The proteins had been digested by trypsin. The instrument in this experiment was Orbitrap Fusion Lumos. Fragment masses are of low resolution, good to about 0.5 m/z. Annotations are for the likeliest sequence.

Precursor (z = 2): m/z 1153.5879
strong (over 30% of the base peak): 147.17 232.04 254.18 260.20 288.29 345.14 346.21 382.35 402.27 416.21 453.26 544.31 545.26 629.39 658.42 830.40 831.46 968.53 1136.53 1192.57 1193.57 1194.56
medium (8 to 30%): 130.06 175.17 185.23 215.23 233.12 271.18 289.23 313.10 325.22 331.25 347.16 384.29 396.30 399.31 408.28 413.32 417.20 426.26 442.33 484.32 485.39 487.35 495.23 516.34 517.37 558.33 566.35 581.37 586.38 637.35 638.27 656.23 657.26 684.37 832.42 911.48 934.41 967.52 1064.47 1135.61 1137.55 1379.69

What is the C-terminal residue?
K = lysine.

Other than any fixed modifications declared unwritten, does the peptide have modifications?
Yes (carbamidomethylation on C2).

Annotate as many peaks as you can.
130.06 (y1-NH3) | 147.17 (y1) | 232.04 (b2) | 260.20 (y2) | 331.25 (y3) | 345.14 (b3) | 384.29 (y4-H2O) | 402.27 (y4) | 416.21 (b4) | 487.35 (b5) | 516.34 (a6) | 544.31 (b6) | 629.39 (a7) | 657.26 (b7) | 830.40 (y9) | 911.48 (b10-NH3) | 967.52 (y10) | 1135.61 (y12) | 1192.57 (y13)

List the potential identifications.
AC(cam)IAAGIASLWGPAHGGANEAALK
Est. probability: 99%

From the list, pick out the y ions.
y1, y2, y3, y4, y9, y10, y12 and y13.